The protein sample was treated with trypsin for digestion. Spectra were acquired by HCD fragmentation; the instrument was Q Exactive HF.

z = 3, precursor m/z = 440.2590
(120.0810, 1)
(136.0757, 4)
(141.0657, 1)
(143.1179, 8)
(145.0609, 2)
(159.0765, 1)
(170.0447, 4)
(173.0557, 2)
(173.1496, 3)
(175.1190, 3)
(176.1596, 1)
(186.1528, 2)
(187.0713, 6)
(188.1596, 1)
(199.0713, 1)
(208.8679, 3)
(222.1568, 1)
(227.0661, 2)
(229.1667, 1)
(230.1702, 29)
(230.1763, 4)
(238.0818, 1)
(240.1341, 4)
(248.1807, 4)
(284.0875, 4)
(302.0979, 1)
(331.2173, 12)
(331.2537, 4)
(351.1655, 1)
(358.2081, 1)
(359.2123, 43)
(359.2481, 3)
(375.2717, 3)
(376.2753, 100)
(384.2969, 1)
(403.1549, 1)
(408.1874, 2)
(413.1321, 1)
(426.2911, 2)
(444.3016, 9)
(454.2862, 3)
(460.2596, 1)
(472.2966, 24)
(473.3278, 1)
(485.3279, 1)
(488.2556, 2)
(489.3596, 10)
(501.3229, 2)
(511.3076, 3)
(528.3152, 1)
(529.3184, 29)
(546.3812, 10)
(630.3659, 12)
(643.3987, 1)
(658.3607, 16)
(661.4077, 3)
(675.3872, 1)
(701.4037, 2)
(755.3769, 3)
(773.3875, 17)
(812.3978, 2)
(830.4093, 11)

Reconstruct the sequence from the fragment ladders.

Precursor m/z 440.2590 at 3+ works out to 1317.755 Da neutral mass.

Here is the y series, read from the C-terminus and starting from water plus a proton (19.018):
y1 376.2753: +357.2575 = K(+229.16)
y2 489.3596: +113.0843 = L/I
y3 546.3812: +57.0216 = G
y4 661.4077: +115.0265 = D
The whole peptide (MH+) lies 657.35 above the last y ion, matching an open gap

Starting from a proton (1.007), the b series reads from the N-terminus:
b1 359.2123: +358.2050 = E with the terminal +229.16
b2 472.2966: +113.0843 = L/I
b3 529.3184: +57.0218 = G
b4 658.3607: +129.0423 = E
b5 773.3875: +115.0268 = D
b6 830.4093: +57.0218 = G
From: last b ion; to: whole peptide (MH+ - H2O); difference: 470.34 = a gap, perhaps K(+229.16) + L/I

Assigned peptide (+229.16)-ELGEDGLK(+229.16), theoretical mass 1317.755 Da. The mass differences alone cannot distinguish L from I.

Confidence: 0.99
Peak assignments:
376.28: y1 +K(+229.16)
489.36: y2 +L
546.38: y3 +G
661.41: y4 +D
359.21: b1 +(+229.16)-E
472.30: b2 +L
529.32: b3 +G
658.36: b4 +E
773.39: b5 +D
830.41: b6 +G
359.25: y1-NH3
643.40: y4-H2O
454.29: b2-H2O
511.31: b3-H2O
755.38: b5-H2O
812.40: b6-H2O
331.22: a1
444.30: a2
501.32: a3
630.37: a4
145.06: DG-CO internal
159.08: GE-CO internal
173.06: DG internal
187.07: GE internal
284.09: GED-H2O internal
302.10: GED internal
230.17: intact tag